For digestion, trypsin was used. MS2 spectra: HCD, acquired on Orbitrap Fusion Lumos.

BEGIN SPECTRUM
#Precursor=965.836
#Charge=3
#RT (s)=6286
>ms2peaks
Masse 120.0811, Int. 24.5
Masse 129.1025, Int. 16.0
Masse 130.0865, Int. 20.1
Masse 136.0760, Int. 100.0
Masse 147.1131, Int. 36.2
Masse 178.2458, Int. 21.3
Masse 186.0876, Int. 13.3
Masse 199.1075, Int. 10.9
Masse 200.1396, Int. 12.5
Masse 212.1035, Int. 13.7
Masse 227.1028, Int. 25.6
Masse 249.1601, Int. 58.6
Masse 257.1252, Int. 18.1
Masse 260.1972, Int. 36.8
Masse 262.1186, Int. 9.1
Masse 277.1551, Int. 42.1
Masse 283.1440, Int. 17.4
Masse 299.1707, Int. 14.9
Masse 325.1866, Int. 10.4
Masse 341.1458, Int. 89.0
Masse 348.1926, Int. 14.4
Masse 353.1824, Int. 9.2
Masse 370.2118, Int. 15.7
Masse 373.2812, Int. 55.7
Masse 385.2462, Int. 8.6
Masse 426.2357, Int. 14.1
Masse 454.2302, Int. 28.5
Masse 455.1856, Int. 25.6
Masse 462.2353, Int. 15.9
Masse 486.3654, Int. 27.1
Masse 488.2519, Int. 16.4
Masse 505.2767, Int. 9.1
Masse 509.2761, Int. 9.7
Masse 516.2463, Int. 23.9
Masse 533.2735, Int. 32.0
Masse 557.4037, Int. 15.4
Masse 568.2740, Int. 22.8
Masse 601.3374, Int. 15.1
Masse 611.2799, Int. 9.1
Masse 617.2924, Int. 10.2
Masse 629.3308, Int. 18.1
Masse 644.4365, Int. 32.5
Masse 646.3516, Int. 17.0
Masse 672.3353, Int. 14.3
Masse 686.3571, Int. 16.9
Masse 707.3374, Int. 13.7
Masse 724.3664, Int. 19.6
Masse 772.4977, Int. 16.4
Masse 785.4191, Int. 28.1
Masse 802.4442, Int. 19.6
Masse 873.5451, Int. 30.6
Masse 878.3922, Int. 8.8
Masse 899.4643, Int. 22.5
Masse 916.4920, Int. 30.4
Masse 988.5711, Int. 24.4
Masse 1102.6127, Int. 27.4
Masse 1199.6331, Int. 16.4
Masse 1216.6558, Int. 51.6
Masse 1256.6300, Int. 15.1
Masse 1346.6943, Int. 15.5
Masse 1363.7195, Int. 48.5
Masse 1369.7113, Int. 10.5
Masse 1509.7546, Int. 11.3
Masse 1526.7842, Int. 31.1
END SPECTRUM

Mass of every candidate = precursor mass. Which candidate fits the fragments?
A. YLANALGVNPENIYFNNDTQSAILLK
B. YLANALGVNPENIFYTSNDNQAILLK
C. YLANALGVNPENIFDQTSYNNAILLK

Answer: A
b and y ions matched in the spectrum: 22 for A, 16 for B and 15 for C.

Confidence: 99%
Annotated peaks: immonium F (120.0811), y1-H2O (129.1025), y1-NH3 (130.0865), immonium Y (136.0760), y1 (147.1131), internal AN (186.0876), internal PE-CO (199.1075), internal NP (212.1035), internal PE (227.1028), a2 (249.1601), internal ANA (257.1252), y2 (260.1972), internal FN (262.1186), b2 (277.1551), internal LAN (299.1707), internal NPE (341.1458), b3 (348.1926), internal LANA (370.2118), y3 (373.2812), internal SAIL (385.2462), internal PENI (454.2302), b4 (462.2353), y4 (486.3654), a5 (505.2767), b5-NH3 (516.2463), b5 (533.2735), y5 (557.4037), internal PENIY (617.2924), b6-NH3 (629.3308), y6 (644.4365), b6 (646.3516), b7-NH3 (686.3571), y7 (772.4977), b8-NH3 (785.4191), b8 (802.4442), y8 (873.5451), b9-NH3 (899.4643), b9 (916.4920), y9 (988.5711), y10 (1102.6127), y11-NH3 (1199.6331), y11 (1216.6558), b12 (1256.6300), y12-NH3 (1346.6943), y12 (1363.7195), b13 (1369.7113), y13-NH3 (1509.7546), y13 (1526.7842)